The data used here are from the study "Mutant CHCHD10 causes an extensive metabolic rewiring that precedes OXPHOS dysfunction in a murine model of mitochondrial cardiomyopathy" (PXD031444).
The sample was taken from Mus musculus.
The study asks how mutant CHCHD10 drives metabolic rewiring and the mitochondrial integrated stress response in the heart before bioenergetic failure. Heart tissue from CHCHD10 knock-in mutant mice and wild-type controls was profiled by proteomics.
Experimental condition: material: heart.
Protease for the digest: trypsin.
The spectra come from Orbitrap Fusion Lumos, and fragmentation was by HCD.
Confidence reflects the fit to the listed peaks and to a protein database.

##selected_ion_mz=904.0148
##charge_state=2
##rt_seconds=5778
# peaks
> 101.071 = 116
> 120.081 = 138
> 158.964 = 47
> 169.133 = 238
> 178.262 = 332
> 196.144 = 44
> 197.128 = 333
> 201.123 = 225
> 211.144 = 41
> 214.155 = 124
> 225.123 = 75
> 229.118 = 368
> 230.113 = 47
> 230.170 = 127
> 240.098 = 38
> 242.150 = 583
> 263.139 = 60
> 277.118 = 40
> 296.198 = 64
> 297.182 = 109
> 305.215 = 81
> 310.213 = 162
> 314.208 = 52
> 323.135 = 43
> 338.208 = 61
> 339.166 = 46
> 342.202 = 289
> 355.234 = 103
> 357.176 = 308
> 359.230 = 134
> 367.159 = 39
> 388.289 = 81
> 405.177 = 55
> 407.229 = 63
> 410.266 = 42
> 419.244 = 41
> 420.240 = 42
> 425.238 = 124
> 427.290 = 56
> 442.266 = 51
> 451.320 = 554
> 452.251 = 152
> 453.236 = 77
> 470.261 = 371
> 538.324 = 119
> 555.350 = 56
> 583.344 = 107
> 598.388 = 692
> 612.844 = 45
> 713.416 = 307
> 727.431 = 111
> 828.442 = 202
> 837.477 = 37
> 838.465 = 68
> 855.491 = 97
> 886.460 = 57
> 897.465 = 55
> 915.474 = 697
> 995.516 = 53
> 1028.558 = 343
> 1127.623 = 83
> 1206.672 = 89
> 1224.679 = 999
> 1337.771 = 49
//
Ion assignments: 101.071 (imm. Q); 120.081 (imm. F); 169.133 (PV-CO internal); 197.128 (PV internal); 201.123 (a2); 211.144 (LP internal); 214.155 (IQ-CO internal); 229.118 (b2); 242.150 (IQ internal); 305.215 (intact tag); 310.213 (LPV internal); 314.208 (a3); 342.202 (b3); 355.234 (IQL internal); 357.176 (DIQ internal); 442.266 (a4); 451.320 (y1); 452.251 (b4-H2O); 453.236 (b4-NH3); 470.261 (b4); 555.350 (a5); 583.344 (b5); 598.388 (y2); 612.844 (y8^2+); 713.416 (y3); 828.442 (y4); 838.465 (y12-H2O^2+); 897.465 (y5-H2O); 915.474 (y5); 1028.558 (y6); 1127.623 (y7); 1206.672 (y8-H2O); 1224.679 (y8); 1337.771 (y9)
Proposed sequence: LDIQLPVISDDFK[TMTpro]
How sure: near certain
Modified residues: a TMTpro tag on K13
Elemental formula: C77[13C]7H136N16[15N]2O25
Calculated mass: 1806.0100 Da
Error: +2.8 ppm
Matched intensity: 78%
Bond coverage: 11 of 12
Source protein: Tripartite motif-containing protein 72 (Trim72, Q1XH17)
Species: Mus musculus
Precursor neutral mass: 1806.015 Da
Order not fixed by the main ion series: L1-D2